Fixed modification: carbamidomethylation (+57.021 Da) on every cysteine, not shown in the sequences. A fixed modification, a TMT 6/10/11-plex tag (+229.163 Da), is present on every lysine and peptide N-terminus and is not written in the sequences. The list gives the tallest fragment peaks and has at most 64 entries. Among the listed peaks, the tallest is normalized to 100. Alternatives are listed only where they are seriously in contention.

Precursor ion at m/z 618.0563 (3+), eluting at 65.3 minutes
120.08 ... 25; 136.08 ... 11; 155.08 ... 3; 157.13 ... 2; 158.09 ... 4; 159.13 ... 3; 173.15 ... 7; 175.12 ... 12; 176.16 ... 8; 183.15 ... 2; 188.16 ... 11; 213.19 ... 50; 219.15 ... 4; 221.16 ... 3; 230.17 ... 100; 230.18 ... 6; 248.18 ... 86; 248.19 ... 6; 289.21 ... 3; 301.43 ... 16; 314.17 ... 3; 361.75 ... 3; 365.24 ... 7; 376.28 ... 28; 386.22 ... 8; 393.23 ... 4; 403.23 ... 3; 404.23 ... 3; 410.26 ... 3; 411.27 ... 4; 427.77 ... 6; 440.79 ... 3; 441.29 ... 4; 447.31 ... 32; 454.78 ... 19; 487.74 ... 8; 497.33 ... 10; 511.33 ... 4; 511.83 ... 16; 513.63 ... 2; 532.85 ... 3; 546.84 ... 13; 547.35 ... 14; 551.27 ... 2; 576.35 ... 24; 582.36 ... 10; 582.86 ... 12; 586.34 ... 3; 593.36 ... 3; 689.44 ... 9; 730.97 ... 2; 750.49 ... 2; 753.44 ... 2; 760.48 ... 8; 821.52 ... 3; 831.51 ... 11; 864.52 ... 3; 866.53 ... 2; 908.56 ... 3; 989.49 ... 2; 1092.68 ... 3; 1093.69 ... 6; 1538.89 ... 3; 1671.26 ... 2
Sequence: YKASIAALEAK, 99%
Modified residues: only the fixed ones | Elemental formula: C77[13C]12H149N16[15N]3O22 | Calculated mass: 1851.1438 Da | Explained intensity: 48% | Bonds covered: 10 of 10 | Species: Mus musculus
Fragment annotation:
136.08: Y immonium
230.17: intact tag
314.17: ALE internal
365.24: a1+
376.28: y1+
393.23: b1+
411.27: b3++
447.31: y2+
454.78: b4++
511.33: b5++
546.84: b6++
547.35: b6++ isotope
576.35: y3+
582.36: b7++
582.86: b7++ isotope
689.44: y4+
750.49: b2+
760.48: y5+
821.52: b3+
831.51: y6+
908.56: b4+
1092.68: b6+

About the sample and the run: The sample material stems from Mus musculus. Recorded for this sample: run type: fraction series; material: hippocampus; time: 12 months of age; extract: RIPA-insoluble fraction (8 M urea, 2% SDS); tmt mix: wild type and N40K transgenic; fraction: 30. Protein digestion was performed with trypsin. How were the spectra acquired? On Q Exactive HF, using HCD.